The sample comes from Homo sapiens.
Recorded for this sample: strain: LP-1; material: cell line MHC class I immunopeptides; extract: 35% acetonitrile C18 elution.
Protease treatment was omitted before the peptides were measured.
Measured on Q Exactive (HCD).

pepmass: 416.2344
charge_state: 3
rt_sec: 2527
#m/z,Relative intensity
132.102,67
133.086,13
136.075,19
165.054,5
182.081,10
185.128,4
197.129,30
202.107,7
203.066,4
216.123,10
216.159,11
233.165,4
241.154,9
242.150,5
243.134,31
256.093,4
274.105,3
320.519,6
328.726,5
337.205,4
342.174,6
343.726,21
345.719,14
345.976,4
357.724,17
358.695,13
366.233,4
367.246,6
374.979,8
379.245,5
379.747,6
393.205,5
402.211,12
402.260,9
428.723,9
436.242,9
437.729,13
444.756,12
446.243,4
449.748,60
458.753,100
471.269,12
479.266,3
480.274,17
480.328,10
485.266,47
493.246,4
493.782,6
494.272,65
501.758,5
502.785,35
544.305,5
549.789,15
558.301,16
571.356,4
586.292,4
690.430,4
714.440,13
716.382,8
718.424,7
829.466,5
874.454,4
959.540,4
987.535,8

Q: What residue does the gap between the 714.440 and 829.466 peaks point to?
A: It works out to 115.026, which fits aspartate (D) (residue mass 115.027).

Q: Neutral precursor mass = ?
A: 1245.681 Da = 3 × (m/z − 1.00728).

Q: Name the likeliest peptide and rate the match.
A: LPRLPHDSAQL, 0.99

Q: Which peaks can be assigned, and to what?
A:
  458.753 b8²⁺
  132.102 y1
  494.272 b9²⁺
  449.748 b8-H2O²⁺
  485.266 b9-H2O²⁺
  243.134 y2-NH3
  357.724 b6²⁺
  558.301 b10²⁺
  549.789 b10-NH3²⁺
  714.440 b6
  480.328 b4
  716.382 internal PRLPHD
  987.535 b9
  367.246 b3
  829.466 b7
  242.150 y2-H2O
  256.093 internal DSA-H2O
  203.066 internal DS
  959.540 a9
  274.105 internal DSA

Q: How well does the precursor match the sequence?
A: That is an error of -1.3 ppm, since the calculated m/z is 416.2349.

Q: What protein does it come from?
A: Disintegrin and metalloproteinase domain-containing protein 15 (ADAM15, Q13444), residues 293 to 303.